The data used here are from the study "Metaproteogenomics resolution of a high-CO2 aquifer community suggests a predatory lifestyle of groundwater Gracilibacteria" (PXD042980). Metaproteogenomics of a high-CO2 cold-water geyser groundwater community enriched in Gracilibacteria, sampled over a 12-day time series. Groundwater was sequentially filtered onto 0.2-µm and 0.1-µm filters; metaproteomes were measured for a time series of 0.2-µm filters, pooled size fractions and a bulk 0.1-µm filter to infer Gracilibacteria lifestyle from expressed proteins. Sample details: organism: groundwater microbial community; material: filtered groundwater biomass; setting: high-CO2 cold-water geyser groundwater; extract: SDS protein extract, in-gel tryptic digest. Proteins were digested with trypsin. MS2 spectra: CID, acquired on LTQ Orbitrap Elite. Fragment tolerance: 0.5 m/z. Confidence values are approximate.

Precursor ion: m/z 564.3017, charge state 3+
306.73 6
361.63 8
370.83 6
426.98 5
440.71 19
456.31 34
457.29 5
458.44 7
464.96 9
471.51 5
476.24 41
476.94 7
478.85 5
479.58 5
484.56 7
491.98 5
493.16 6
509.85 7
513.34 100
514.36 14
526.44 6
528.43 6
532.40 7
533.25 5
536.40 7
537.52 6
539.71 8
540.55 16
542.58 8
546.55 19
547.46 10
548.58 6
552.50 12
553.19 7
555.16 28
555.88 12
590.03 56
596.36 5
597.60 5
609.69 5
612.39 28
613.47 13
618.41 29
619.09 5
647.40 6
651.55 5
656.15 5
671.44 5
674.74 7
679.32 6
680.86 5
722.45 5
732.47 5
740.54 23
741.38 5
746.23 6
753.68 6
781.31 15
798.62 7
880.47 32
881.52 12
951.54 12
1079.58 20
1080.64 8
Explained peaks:
y4 456.31
y5 513.34
y6 612.39
y6^2 306.73
y7 740.54
b5 596.36
b7 781.31
b8 880.47
b8^2 440.71
b9 951.54
b9^2 476.24
b10 1079.58
b10^2 540.55
b11^2 590.03
b12^2 618.41
y7-18 722.45
y4 13C 457.29
y5 13C 514.36
y6 13C 613.47
y7 13C 741.38
b8 13C 881.52
b10 13C 1080.64
Putative IDs:
1. SPTFYGQVAQVGPLAR, 99%
Formula: C77H119N21O22
Calculated monoisotopic mass: 1689.8839 Da
Matched intensity: 62%